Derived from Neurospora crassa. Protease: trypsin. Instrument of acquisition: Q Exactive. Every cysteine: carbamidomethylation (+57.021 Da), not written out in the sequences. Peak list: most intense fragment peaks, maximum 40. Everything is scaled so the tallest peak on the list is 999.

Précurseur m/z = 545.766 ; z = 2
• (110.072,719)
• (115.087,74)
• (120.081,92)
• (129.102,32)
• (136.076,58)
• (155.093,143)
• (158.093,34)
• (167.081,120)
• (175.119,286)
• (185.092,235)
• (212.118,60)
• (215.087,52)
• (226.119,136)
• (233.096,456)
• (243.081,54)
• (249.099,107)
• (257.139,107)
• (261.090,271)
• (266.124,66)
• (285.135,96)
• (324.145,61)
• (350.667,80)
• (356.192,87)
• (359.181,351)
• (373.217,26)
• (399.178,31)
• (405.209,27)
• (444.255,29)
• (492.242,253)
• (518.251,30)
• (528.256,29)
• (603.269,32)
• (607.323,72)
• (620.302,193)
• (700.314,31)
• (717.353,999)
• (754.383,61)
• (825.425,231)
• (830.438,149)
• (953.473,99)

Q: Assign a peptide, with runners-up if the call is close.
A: EMLPQSTER (high, 99%)

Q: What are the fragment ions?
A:
y1+ 175.119
y3+ 405.209
y4+ 492.242
y5+ 620.302
y6+ 717.353
y6++ 359.181
y7+ 830.438
b2+ 261.090
y1-NH3+ 158.093
y5-NH3+ 603.269
y6-NH3++ 350.667
b2-H2O+ 243.081
a2+ 233.096
internal PQ 226.119

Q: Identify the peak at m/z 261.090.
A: The m/z 261.090 peak is b2+, meaning the first 2 residues (EM), charge 1+.